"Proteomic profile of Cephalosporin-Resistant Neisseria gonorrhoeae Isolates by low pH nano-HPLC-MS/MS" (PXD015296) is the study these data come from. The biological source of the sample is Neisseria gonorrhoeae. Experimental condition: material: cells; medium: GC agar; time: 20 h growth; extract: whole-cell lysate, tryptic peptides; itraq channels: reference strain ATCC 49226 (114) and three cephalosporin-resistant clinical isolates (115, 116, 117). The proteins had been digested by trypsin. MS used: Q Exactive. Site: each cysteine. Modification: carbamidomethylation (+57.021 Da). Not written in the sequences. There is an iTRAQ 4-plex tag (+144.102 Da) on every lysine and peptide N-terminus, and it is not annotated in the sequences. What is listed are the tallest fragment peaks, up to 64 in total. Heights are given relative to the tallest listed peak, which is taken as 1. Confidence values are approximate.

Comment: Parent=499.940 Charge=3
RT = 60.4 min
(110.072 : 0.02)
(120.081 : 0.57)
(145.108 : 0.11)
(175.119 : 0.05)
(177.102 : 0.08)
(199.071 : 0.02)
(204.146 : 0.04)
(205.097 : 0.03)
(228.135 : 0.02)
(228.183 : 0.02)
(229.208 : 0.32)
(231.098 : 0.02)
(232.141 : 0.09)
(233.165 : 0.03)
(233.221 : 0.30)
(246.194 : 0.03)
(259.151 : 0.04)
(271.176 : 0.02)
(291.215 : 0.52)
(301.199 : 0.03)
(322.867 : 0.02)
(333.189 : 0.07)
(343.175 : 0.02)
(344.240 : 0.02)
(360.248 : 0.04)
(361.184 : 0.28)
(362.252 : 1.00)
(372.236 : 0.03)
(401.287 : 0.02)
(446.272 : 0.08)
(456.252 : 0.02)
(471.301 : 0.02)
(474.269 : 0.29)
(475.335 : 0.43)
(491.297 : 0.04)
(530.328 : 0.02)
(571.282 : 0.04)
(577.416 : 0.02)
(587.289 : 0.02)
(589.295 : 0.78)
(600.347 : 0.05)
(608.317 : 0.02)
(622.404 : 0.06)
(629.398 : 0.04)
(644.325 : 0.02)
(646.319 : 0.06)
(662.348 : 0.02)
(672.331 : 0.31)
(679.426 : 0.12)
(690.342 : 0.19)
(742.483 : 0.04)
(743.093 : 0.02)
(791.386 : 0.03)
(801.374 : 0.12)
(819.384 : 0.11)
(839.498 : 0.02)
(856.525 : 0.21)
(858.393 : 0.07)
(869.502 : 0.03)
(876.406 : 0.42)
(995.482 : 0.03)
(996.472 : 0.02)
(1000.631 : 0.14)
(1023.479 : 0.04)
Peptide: SELDTEGFLAK, near certain
Formula: C61[13C]6H108N14[15N]2O22
Monoisotopic mass: 1496.7966 Da
Explained intensity: 77%
Cleavages seen: 10 of 10
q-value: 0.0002
Neutral mass: 1496.798 Da
Peak labels: 120.081 immonium F | 145.108 intact tag | 177.102 GF-CO internal | 204.146 a1 | 205.097 GF internal | 231.098 TE internal | 232.141 b1 | 291.215 y1 | 333.189 a2 | 343.175 b2-H2O | 344.240 y2-H2O | 361.184 b2 | 362.252 y2 | 446.272 a3 | 474.269 b3 | 475.335 y3 | 571.282 b4-H2O | 589.295 b4 | 622.404 y4 | 662.348 a5 | 672.331 b5-H2O | 679.426 y5 | 690.342 b5 | 791.386 a6 | 801.374 b6-H2O | 819.384 b6 | 858.393 b7-H2O | 876.406 b7 | 995.482 a8 | 1023.479 b8